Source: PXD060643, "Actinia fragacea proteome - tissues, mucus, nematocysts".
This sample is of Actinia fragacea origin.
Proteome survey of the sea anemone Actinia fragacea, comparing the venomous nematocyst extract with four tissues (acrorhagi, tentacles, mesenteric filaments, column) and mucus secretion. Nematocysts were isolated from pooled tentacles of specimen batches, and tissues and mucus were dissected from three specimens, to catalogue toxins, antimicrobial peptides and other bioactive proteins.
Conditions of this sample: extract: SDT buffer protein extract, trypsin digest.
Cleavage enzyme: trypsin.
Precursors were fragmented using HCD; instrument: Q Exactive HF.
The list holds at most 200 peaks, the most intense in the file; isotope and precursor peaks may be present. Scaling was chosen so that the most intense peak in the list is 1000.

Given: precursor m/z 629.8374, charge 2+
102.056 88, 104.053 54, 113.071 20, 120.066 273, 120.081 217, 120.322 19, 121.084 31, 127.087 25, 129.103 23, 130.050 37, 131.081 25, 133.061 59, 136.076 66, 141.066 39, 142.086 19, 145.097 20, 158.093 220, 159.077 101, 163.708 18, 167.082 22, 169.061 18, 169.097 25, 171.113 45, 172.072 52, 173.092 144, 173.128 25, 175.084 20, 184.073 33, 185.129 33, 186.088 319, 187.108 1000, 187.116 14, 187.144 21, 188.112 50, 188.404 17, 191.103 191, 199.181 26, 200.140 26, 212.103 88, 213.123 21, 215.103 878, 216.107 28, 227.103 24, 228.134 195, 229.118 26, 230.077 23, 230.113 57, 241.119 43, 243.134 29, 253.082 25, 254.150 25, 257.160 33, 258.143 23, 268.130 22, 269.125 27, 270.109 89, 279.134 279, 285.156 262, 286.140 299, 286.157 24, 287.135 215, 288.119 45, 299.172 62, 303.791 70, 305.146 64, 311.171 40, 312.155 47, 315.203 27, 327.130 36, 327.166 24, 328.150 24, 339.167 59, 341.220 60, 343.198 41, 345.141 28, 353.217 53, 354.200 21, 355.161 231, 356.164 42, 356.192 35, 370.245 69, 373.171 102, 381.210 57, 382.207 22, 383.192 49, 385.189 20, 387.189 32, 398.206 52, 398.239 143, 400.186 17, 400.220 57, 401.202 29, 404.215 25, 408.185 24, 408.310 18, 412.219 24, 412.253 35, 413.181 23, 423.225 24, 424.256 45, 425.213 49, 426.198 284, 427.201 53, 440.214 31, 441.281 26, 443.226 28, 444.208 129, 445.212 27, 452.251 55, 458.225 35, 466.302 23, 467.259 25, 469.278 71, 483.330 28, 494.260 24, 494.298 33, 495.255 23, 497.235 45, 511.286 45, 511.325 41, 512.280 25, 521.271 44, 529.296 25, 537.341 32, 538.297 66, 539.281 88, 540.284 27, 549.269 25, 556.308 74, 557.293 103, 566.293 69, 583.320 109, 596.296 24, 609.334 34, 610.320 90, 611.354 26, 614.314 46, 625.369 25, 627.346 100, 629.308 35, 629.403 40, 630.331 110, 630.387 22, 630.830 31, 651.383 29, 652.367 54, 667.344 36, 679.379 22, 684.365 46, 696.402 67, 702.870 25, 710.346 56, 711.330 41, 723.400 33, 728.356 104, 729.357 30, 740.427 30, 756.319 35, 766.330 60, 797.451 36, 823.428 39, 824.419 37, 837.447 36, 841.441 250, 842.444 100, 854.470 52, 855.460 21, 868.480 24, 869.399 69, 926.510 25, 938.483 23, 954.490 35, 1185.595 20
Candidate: DVASALGNLINAT
Assignment confidence: very high, 99%
Competing matches: none
Modified residues: none
Chemical formula: C53H91N15O20
Mass error: +3.0 ppm
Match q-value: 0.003
Neutral mass: 1257.660 Da
Specificity: one end was not made by the enzyme
Annotation: 187.108 [a2]; 215.103 [b2]; 186.088 [internal NA]; 286.140 [b3]; 426.198 [b5-H2O]; 120.066 [y1]; 285.156 [internal LGN]; 841.441 [b9]; 355.161 [b4-H2O]; 158.093 [internal NA-CO]; 287.135 [y3-H2O]; 228.134 [internal NL]; 191.103 [y2]; 173.092 [y2-H2O]; 398.239 [internal LGNL]; 444.208 [b5]; 728.356 [b8]; 557.293 [b6]; 373.171 [b4]; 159.077 [internal AS]; 627.346 [y6-H2O]; 842.444 [b9 M+1]; 102.056 [y1-H2O]; 212.103 [internal ASA-H2O]; 539.281 [b6-H2O]; 305.146 [y3]; 299.172 [internal INA]; 341.220 [internal NLI]; 230.113 [internal ASA]; 400.220 [y4-H2O]; 710.346 [b8-H2O]; 427.201 [b5-H2O M+1]; 172.072 [internal GN]; 188.112 [a2 M+1]; 614.314 [b7]; 684.365 [y7-H2O]; 288.119 [y3-NH3]; 171.113 [internal VA]; 356.164 [b4-H2O M+1]; 711.330 [b8-NH3]; 343.198 [internal ASAL]; 823.428 [b9-H2O]; 141.066 [internal AS-H2O]; 824.419 [b9-NH3]; 797.451 [y8-H2O]; 412.253 [internal LINA]; 356.192 [internal ALGN]; 185.129 [internal AL]; 729.357 [b8 M+1]; 401.202 [y4-NH3]; 216.107 [b2 M+1]; 540.284 [b6-H2O M+1]; 445.212 [b5 M+1]; 200.140 [internal NL-CO]; 131.081 [internal AS-CO]; 529.296 [a6]; 286.157 [internal LGN M+1]; 868.480 [y9-H2O]; 258.143 [a3]; 268.130 [b3-H2O]